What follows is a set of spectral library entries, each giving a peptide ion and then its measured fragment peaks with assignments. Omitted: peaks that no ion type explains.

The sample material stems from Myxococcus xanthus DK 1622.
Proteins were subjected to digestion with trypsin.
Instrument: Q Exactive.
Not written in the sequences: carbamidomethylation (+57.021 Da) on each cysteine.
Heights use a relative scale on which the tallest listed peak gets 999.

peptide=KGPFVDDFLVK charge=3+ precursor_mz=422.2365
88.040,182 [imm. D] / 120.081,999 [imm. F] /
129.103,278 [y1-H2O] / 130.087,165 [y1-NH3] /
147.113,383 [y1] / 155.082,137 [internal-GP] /
217.134,88 [internal-PF-CO] / 231.061,102 [internal-DD] /
235.107,83 [internal-DF-CO] / 245.128,157 [internal-PF] /
246.181,350 [y2] / 261.160,87 [internal-FL] /
263.103,127 [internal-DF] / 302.150,183 [internal-GPF] /
359.266,166 [y3] / 376.187,96 [internal-DFL] /
378.130,380 [internal-DDF] / 402.251,89 [a4] /
413.219,76 [b4-NH3] / 430.245,693 [b4] /
491.213,150 [internal-DDFL] / 506.334,162 [y4] /
529.314,116 [b5] / 621.362,122 [y5] /
736.387,312 [y6] / 759.366,72 [b7]
Confidence: 99%

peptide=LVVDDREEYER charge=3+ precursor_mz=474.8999
112.087,29 [imm. R-NH3] / 136.076,82 [imm. Y] /
158.092,40 [y1-NH3] / 175.119,234 [y1] /
185.165,591 [a2] / 213.160,153 [b2] /
441.210,215 [y6^2+] / 467.227,39 [y3] /
490.212,32 [y7-NH3^2+] / 498.723,783 [y7^2+] /
556.236,181 [y8^2+] / 596.270,30 [y4] /
597.261,34 [y9-NH3^2+] / 605.770,999 [y9^2+] /
655.304,351 [y10^2+] / 725.310,45 [y5] /
1094.438,45 [y8-NH3]
Confidence: 99%

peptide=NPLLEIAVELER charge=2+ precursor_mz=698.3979
175.119,283 [y1] / 183.149,185 [internal-PL-CO] /
184.108,146 [a2] / 195.076,178 [b2-NH3] /
199.180,84 [internal-LL-CO] / 211.144,232 [internal-PL] /
212.103,548 [b2] / 227.175,77 [internal-LL] /
243.134,83 [internal-LE] / 297.192,92 [a3] /
307.176,266 [b3-H2O] / 308.160,533 [b3-NH3] /
324.228,100 [internal-PLL] / 325.187,843 [b3] /
356.217,62 [internal-LLE] / 417.247,118 [y3] /
421.245,143 [b4-NH3] / 438.272,170 [b4] /
453.271,111 [internal-PLLE] / 546.288,148 [y4] /
550.287,102 [b5-NH3] / 567.313,180 [b5] /
645.357,255 [y5] / 716.394,635 [y6] /
829.478,659 [y7] / 940.505,99 [y8-H2O] /
958.520,999 [y8] / 1071.604,911 [y9] /
1184.690,218 [y10]
Confidence: 99%